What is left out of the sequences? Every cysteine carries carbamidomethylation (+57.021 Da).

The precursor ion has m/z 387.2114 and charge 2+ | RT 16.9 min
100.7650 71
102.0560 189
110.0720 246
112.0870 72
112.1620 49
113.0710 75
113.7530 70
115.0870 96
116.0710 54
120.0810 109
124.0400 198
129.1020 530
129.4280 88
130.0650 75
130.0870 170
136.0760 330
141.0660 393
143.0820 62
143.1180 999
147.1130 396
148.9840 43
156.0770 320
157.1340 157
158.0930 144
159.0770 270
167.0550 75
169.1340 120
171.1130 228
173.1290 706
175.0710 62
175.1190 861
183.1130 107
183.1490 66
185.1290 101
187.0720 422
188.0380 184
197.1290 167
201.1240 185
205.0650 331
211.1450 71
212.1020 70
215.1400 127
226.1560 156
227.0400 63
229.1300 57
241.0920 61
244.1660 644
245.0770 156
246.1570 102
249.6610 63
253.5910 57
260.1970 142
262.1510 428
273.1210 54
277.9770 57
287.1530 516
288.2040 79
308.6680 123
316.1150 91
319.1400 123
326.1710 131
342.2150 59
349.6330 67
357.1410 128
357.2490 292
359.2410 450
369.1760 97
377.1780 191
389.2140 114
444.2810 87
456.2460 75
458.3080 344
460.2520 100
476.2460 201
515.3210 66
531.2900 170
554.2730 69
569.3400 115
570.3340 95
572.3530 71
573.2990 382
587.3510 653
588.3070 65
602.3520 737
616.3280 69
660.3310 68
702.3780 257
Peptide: ADEVLAR
Certainty: 0.99
Mods: none; Chemical formula: C32H56N10O12; Precursor mass error: +0.4 ppm; From protein: Probable glycine dehydrogenase (decarboxylating) (gcvP, P9WN53); Position in protein: 396-402; Organism: Mycobacterium tuberculosis; Residues whose order the peaks leave open: none
Peak identities: y1 175.1190 | y2 246.1570 | y3 359.2410 | y4 458.3080 | y5 587.3510 | y6 702.3780 | b2 187.0720 | b3 316.1150 | y1-17 158.0930 | y2-17 229.1300 | y3-17 342.2150 | y5-18 569.3400 | a2 159.0770 | imm E 102.0560 | imm R-17 112.0870

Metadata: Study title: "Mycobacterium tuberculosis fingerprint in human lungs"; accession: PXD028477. The study covers Homo sapiens and Mycobacterium tuberculosis H37Rv. Sample conditions: material: exhaled breath condensate; extract: total protein, trypsin digest. enzyme=trypsin. The data come from Q Exactive HF-X.